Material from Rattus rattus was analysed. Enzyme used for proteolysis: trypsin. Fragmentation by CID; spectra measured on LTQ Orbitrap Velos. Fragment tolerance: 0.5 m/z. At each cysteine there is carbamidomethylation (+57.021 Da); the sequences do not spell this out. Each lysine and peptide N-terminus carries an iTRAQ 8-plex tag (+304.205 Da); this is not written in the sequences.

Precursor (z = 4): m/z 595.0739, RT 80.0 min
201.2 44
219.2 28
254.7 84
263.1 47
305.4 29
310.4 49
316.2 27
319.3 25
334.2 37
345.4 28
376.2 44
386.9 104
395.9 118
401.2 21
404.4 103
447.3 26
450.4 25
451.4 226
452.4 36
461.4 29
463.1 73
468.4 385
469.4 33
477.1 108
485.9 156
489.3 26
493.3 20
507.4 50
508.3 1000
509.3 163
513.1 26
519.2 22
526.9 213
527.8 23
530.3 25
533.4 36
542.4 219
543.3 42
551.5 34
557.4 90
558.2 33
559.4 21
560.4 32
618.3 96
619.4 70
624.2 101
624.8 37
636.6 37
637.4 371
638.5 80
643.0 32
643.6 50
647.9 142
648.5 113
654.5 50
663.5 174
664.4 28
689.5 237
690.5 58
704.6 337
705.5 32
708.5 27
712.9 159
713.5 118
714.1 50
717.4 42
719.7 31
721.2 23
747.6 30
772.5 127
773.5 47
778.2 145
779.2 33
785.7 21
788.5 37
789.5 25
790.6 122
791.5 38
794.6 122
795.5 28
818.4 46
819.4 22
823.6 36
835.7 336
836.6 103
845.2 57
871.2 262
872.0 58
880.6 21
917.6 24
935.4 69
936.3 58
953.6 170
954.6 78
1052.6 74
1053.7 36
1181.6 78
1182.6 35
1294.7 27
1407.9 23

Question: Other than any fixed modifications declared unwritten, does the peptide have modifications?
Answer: Yes, list oxidation on M11.

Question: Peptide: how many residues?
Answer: It contains 16 residues.

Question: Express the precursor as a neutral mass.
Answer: Evaluating 4 × (m/z − 1.00728) gives 2376.266 Da.

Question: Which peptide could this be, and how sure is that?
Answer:
#1 VGEVTYVELLM(ox)DAEGK (prob. 99%)

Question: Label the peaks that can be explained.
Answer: 254.7 = y2(2+); 319.3 = y3(2+); 395.9 = b5(2+); 404.4 = b1; 451.4 = y1; 452.4 = y1 iso1; 461.4 = b2; 485.9 = y6(2+); 508.3 = y2; 509.3 = y2 iso1; 526.9 = b7(2+); 542.4 = y7(2+); 637.4 = y3; 638.5 = y3 iso1; 647.9 = b9(2+); 663.5 = y9(2+); 689.5 = b4; 704.6 = b10(2+); 708.5 = y4; 712.9 = y10(2+); 772.5 = b5-H2O; 773.5 = b5-H2O iso1; 778.2 = b11(2+); 790.6 = b5; 791.5 = b5 iso1; 794.6 = y11(2+); 823.6 = y5; 835.7 = b12(2+); 871.2 = b13(2+); 953.6 = b6; 954.6 = b6 iso1; 1052.6 = b7; 1053.7 = b7 iso1; 1181.6 = b8; 1182.6 = b8 iso1; 1407.9 = b10

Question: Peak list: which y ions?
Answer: y1, y2, y3, y4, y5, y6, y7, y9, y10 and y11.

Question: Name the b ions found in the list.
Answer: b1, b2, b4, b5, b6, b7, b8, b9, b10, b11, b12 and b13.

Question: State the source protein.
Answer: Heterogeneous nuclear ribonucleoprotein M (Hnrnpm, Q62826, Rattus norvegicus), residues 94 to 109.